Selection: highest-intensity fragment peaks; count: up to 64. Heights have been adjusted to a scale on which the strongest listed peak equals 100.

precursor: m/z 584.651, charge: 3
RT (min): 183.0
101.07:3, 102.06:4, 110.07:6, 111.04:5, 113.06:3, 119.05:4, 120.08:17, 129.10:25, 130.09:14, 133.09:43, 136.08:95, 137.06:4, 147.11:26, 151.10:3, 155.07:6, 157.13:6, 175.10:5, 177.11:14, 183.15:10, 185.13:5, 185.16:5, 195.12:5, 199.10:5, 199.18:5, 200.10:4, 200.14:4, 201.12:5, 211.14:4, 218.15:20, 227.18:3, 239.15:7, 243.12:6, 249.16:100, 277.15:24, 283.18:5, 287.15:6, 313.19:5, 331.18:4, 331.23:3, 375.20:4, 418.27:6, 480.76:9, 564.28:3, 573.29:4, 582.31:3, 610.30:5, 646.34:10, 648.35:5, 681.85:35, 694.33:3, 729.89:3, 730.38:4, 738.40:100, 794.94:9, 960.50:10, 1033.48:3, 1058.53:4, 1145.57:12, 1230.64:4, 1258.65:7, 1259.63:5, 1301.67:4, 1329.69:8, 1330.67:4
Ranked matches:
1) YIIAQLMRDTESLAK [99%]
Elemental formula: C77H130N20O24S
Share of listed intensity explained: 67%
Protein match: Antiviral innate immune response receptor RIG-I (RIGI, O95786)
Residues whose order the peaks leave open: L6-D9, T10-E11
Peak annotations: {"101.07": "Imm-Q", "102.06": "Imm-E", "129.10": "y1-H2O", "130.09": "y1-NH3", "136.08": "Imm-Y", "147.11": "y1", "157.13": "internal IA-CO", "185.13": "internal IA", "199.18": "internal II-CO", "200.10": "internal AQ", "200.14": "y2-H2O", "201.12": "y2-NH3", "218.15": "y2", "227.18": "internal II", "249.16": "a2", "277.15": "b2", "313.19": "internal IAQ", "331.23": "y3", "418.27": "y4", "582.31": "y10 2+", "646.34": "y11 2+", "648.35": "y6", "681.85": "y12 2+", "729.89": "y13-NH3 2+", "730.38": "y13-NH3 2+ iso1", "738.40": "y13 2+", "794.94": "y14 2+"}

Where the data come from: Taxonomy: Homo sapiens. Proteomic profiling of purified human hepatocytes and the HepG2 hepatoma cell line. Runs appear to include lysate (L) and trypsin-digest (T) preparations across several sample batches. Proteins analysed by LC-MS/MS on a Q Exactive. Sample details: method: Q Exactive, LC-MS/MS. Digestion: trypsin. The method of fragmentation was HCD.